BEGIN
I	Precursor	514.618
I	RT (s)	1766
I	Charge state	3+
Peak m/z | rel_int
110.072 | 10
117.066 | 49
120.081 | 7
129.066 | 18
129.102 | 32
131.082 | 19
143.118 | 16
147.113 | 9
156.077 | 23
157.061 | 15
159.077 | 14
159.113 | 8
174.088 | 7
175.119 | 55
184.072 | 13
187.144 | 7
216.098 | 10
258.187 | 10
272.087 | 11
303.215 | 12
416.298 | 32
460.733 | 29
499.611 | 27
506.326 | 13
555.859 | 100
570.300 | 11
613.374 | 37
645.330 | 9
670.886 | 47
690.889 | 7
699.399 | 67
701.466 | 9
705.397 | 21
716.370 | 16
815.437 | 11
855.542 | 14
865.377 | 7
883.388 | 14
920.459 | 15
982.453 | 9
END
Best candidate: [Carbamidomethyl]-SGDDVRGPSVVLKR, very likely
Modifications: carbamidomethylation on the N-terminus; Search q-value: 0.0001; Order not fixed by the main ion series: G7-P8, S9-V10
Matched peaks: 175.119 y(1), 303.215 y(2), 416.298 y(3), 258.187 y(4)++, 701.466 y(6), 855.542 y(8), 506.326 y(9)++, 555.859 y(10)++, 613.374 y(11)++, 670.886 y(12)++, 699.399 y(13)++, 690.889 y(13)-NH3++, 184.072 b(2)-H2O, 117.066 a(1), 174.088 a(2)

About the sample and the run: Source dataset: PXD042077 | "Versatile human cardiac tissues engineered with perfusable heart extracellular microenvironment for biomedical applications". The sample is from Sus scrofa domesticus. Sample conditions: material: decellularized heart extracellular matrix hydrogel. The enzyme used for digestion was trypsin. Data were collected with HCD fragmentation on Q Exactive HF.